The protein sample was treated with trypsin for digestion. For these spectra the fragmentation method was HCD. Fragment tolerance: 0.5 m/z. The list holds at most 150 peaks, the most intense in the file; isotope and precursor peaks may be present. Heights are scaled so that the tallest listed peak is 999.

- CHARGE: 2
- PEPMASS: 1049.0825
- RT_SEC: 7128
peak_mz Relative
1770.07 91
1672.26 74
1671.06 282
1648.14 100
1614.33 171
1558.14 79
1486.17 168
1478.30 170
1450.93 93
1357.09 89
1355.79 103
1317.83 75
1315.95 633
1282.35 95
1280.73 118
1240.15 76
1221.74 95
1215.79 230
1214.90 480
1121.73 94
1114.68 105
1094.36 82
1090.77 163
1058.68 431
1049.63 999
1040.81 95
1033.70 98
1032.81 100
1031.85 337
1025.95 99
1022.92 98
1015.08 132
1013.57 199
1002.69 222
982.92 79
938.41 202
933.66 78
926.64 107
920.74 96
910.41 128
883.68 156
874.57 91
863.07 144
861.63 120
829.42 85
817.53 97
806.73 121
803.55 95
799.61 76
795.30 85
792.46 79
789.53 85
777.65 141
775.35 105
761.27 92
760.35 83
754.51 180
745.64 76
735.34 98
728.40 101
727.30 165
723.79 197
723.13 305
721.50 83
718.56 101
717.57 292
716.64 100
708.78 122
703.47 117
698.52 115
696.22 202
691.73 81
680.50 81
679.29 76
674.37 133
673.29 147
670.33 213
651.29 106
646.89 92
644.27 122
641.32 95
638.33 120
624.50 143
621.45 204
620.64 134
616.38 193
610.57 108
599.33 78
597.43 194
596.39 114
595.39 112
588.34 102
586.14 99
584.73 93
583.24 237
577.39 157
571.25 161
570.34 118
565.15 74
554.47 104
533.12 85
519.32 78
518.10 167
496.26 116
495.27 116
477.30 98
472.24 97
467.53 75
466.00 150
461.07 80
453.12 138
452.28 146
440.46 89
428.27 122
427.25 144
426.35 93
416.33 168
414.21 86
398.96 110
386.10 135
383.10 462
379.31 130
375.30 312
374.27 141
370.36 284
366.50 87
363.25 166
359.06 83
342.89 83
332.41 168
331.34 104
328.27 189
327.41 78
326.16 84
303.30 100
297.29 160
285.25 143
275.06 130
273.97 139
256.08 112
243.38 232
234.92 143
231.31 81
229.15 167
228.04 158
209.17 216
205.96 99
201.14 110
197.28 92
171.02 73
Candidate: DIVVGGAGLTGVELVTELAQR
Confidence: almost certain
Modifications: none; Formula: C91H157N25O31; Calculated monoisotopic mass: 2096.1477 Da; Error: +1.3 ppm; Bonds covered: 10 of 20; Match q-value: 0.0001; From protein: NADH dehydrogenase II (DR_0950, Q9RVS2); Residues whose order the peaks leave open: D1-I2, G5-L9, G11-V12, E13-V15, E17-L18, Q20-R21
Marked peaks:
303.30 → y2
374.27 → y3
616.38 → y5
717.57 → y6
1058.68 → y9
1214.90 → y11
1315.95 → y12
1671.06 → y17
1770.07 → y18
229.15 → b2
328.27 → b3
427.25 → b4
883.68 → b10
285.25 → y2-18
201.14 → a2
754.51 → a9
718.56 → y6 isotope
1215.79 → y11 isotope
1672.26 → y17 isotope